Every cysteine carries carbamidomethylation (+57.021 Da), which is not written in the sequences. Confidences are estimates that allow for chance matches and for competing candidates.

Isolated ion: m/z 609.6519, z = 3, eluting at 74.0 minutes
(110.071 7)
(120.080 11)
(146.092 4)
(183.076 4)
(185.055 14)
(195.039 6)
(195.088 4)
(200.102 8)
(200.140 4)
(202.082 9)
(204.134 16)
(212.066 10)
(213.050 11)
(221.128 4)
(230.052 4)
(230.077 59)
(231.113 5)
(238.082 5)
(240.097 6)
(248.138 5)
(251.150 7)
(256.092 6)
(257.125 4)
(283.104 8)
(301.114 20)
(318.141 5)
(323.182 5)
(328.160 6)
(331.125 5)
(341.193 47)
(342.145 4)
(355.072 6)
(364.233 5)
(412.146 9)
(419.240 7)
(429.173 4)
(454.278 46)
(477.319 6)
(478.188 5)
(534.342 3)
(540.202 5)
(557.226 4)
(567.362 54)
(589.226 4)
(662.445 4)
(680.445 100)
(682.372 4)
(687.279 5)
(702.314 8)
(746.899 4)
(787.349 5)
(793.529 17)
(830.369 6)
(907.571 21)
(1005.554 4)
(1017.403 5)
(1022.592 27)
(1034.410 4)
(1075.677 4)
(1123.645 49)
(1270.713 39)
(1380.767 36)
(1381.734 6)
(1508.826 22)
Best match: DNAQQFTDNILILHGK
Chance of being right: 99%
PTMs: none
Chemical formula: C80H127N23O26
Backbone bonds with an ion: 13 of 15
From protein: Alpha/beta fold hydrolase (GO814_02980, U5NYY0)
Position in protein: 197-212
Taxon: Staphylococcus aureus
Measured neutral mass: 1825.934 Da
Ions assigned:
(110.071 7) "Imm-H"
(120.080 11) "Imm-F"
(146.092 4) "?"
(183.076 4) "?"
(185.055 14) "?"
(195.039 6) "?"
(195.088 4) "internal-HG"
(200.102 8) "internal-AQ"
(200.140 4) "?"
(202.082 9) "a2+"
(204.134 16) "y2+"
(212.066 10) "b2-H2O+"
(213.050 11) "b2-NH3+"
(221.128 4) "?"
(230.052 4) "?"
(230.077 59) "b2+"
(231.113 5) "?"
(238.082 5) "?"
(240.097 6) "?"
(248.138 5) "?"
(251.150 7) "internal-LH"
(256.092 6) "?"
(257.125 4) "internal-QQ"
(283.104 8) "b3-H2O+"
(301.114 20) "b3+"
(318.141 5) "?"
(323.182 5) "y3-H2O+"
(328.160 6) "internal-AQQ"
(331.125 5) "internal-TDN"
(341.193 47) "y3+"
(342.145 4) "?"
(355.072 6) "?"
(364.233 5) "internal-ILH"
(412.146 9) "b4-NH3+"
(419.240 7) "?"
(429.173 4) "b4+"
(454.278 46) "y4+"
(477.319 6) "internal-LILH"
(478.188 5) "?"
(534.342 3) "?"
(540.202 5) "b5-NH3+"
(557.226 4) "b5+"
(567.362 54) "y5+"
(589.226 4) "?"
(662.445 4) "?"
(680.445 100) "y6+"
(682.372 4) "?"
(687.279 5) "b6-NH3+"
(702.314 8) "?"
(746.899 4) "?"
(787.349 5) "?"
(793.529 17) "y7+"
(830.369 6) "?"
(907.571 21) "y8+"
(1005.554 4) "?"
(1017.403 5) "?"
(1022.592 27) "y9+"
(1034.410 4) "b9+"
(1075.677 4) "?"
(1123.645 49) "y10+"
(1270.713 39) "y11+"
(1380.767 36) "y12-H2O+"
(1381.734 6) "y12-NH3+"
(1508.826 22) "y13-H2O+"

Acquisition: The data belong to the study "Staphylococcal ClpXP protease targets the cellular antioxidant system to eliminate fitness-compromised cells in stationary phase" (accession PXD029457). Organism of origin: Staphylococcus aureus. Protease: trypsin. What were the spectra measured on? Orbitrap Fusion Lumos.